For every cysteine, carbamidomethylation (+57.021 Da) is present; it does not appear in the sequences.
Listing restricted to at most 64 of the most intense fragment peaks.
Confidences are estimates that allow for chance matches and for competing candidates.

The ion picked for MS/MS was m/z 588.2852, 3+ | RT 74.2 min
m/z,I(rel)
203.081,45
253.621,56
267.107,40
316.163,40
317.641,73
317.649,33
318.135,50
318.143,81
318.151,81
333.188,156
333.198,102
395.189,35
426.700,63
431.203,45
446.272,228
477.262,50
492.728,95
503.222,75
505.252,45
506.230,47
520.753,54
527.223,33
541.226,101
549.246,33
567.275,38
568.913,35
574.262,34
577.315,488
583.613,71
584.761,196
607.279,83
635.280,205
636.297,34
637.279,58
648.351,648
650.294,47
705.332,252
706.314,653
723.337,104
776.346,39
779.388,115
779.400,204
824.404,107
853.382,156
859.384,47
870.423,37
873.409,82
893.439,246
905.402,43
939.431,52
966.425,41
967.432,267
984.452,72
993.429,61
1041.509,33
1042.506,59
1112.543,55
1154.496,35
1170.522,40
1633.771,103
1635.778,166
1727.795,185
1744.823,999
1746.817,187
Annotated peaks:
* 333.188 = y2
* 446.272 = y3
* 577.315 = y4
* 648.351 = y5
* 779.400 = y6
* 893.439 = y7
* 520.753 = y8 2+
* 723.337 = b7
* 870.423 = b8
* 984.452 = b9
* 492.728 = b9 2+
* 316.163 = y2-NH3
* 505.252 = b5-H2O
* 506.230 = b5-NH3
* 253.621 = b5-NH3 2+
* 635.280 = b6-NH3
* 317.649 = b6-H2O 2+
* 318.143 = b6-NH3 2+
* 705.332 = b7-H2O
* 706.314 = b7-NH3
* 853.382 = b8-NH3
* 426.700 = b8-H2O 2+
* 966.425 = b9-H2O
* 967.432 = b9-NH3
* 549.246 = b10-H2O 2+
* 584.761 = b11-H2O 2+
* 650.294 = b12-H2O 2+
* 267.107 = int(HE)
Match: QGSLHEAFNMAMLWK
Probability correct: 0.99
Other possibilities: none found
Chemical formula: C79H119N21O21S2; Mass error: +0.4 ppm; Protein: Pyruvate dehydrogenase E1 component subunit alpha (pdhA, A0A1M5GET3); Order not shown by the fragments: Q1-A7, W14-K15

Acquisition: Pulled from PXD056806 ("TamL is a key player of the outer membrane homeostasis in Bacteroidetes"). organism=Flavobacterium johnsoniae. Conditions of this sample: medium: CYE medium. Proteins were subjected to digestion with trypsin. Instrument: timsTOF Pro.